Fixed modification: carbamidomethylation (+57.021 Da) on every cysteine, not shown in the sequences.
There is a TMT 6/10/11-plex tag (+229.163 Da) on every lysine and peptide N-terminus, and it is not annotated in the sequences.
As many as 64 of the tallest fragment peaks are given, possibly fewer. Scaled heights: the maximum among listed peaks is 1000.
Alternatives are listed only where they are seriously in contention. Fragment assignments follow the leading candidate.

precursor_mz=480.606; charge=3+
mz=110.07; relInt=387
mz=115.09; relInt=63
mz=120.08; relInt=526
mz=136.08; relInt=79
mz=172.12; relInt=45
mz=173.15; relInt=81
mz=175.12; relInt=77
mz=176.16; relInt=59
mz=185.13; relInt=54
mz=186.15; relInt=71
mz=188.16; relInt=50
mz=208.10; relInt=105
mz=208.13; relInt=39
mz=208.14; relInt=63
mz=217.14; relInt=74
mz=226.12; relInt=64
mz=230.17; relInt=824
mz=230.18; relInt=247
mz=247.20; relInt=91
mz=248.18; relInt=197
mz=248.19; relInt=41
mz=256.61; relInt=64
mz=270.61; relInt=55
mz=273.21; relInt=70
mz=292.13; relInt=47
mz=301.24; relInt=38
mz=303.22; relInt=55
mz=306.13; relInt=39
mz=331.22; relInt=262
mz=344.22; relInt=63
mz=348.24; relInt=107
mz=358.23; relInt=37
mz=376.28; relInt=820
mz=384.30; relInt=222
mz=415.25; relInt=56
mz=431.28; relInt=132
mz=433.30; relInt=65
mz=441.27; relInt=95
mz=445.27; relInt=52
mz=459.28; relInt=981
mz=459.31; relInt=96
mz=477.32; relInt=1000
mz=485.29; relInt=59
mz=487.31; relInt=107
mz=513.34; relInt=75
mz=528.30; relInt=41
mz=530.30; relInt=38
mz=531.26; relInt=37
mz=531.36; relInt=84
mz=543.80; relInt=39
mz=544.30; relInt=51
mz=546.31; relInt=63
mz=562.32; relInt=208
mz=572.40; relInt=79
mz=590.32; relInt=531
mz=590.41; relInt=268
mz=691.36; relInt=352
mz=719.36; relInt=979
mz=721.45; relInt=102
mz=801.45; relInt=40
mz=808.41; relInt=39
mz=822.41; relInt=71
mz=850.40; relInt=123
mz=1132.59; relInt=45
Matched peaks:
cleaved tag 230.17
a1 303.22
b1 331.22
y1 376.28
a2 431.28
b2-H2O 441.27
b2 459.28
y2-H2O 459.31
y2 477.32
a3 562.32
y3-H2O 572.40
b3 590.32
y3 590.41
a4 691.36
b4 719.36
y4 721.45
a5 822.41
b5 850.40
Possible peptides:
1) TQMEMLTK [99%]
Mods: only the fixed ones; Monoisotopic mass: 1438.7930 Da; Bonds covered: 7 of 7; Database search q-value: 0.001; Protein match: DNA repair protein RAD50 (RAD50, Q92878); Taxon: Homo sapiens; Observed mass: 1438.796 Da

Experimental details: The sample is from Homo sapiens. The sample: run type: fraction series; material: cells; fraction: 5. Proteins were proteolysed with trypsin. Fragment spectra were generated by HCD and measured on Q Exactive HF.